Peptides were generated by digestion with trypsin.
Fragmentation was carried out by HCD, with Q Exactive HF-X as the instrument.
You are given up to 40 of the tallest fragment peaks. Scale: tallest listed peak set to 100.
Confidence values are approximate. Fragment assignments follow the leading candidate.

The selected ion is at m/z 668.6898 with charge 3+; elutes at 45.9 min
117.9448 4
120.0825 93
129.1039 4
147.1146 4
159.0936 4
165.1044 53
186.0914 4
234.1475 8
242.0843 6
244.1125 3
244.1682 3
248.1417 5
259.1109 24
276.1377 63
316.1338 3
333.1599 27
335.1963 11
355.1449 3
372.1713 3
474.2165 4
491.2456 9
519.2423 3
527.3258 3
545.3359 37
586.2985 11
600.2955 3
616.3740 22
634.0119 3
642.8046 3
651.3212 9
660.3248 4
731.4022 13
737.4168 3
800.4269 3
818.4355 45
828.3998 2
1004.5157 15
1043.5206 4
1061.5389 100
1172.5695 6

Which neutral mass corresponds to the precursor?
The neutral mass is 2003.048 Da, from (m/z − 1.00728) × 3.

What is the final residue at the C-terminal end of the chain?
K, lysine.

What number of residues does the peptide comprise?
Residues: 17.

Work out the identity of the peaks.
120.08 = Imm-F | 129.10 = y1-H2O+ | 147.11 = y1+ | 186.09 = internal QG | 234.15 = y2+ | 244.11 = b2-H2O+ | 248.14 = internal FQ-CO | 276.14 = internal FQ | 333.16 = internal FQG | 335.20 = y3+ | 372.17 = internal QGW | 519.24 = internal FQGW | 527.33 = y5-H2O+ | 545.34 = y5+ | 586.30 = y11-H2O++ | 616.37 = y6+ | 660.32 = y12-NH3++ | 731.40 = y7+ | 800.43 = y8-H2O+ | 818.44 = y8+ | 1004.52 = y9+ | 1043.52 = y10-H2O+ | 1061.54 = y10+ | 1172.57 = y11-NH3+

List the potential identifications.
NFLHRFQGWSDAPLTSK
Probability: 0.90

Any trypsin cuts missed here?
Yes, 1: after R5.

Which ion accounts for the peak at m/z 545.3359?
mz=545.3359; ion=y5+; description=the last 5 residues (PLTSK), charge 1+

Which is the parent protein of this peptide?
Histidine phosphatase family protein (KII88_06410, A0AB35FZK0, Leuconostoc gelidum), residues 16 to 32; number of other genes with the same peptide: 1.

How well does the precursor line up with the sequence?
That is an error of +23.0 ppm, since the calculated m/z is 668.6744.